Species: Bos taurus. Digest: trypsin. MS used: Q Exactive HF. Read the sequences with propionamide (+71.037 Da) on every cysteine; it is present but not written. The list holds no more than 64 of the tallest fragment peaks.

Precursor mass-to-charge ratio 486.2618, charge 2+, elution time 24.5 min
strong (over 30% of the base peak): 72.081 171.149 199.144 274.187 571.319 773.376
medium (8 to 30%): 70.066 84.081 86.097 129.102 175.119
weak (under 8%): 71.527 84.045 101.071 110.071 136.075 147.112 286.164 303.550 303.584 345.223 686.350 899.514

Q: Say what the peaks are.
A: imm P = 70.066, imm V = 72.081, imm L/I = 86.097, a2 = 171.149, y1 = 175.119, b2 = 199.144, y5^2 = 286.164, y3 = 345.223, y5 = 571.319, y6 = 686.350, y7 = 773.376

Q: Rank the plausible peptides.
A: VVSDPQ(+0.98)GIR (high, 95%)

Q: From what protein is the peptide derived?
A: Lysozyme C, non-stomach isozyme (LYS, P80189), residues 117 to 125.

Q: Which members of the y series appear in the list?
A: y1, y3, y5, y6 and y7.

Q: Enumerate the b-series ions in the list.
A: b2.

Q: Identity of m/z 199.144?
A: At m/z 199.144 the ion is b2, which denotes the first 2 residues (VV), charge 1+.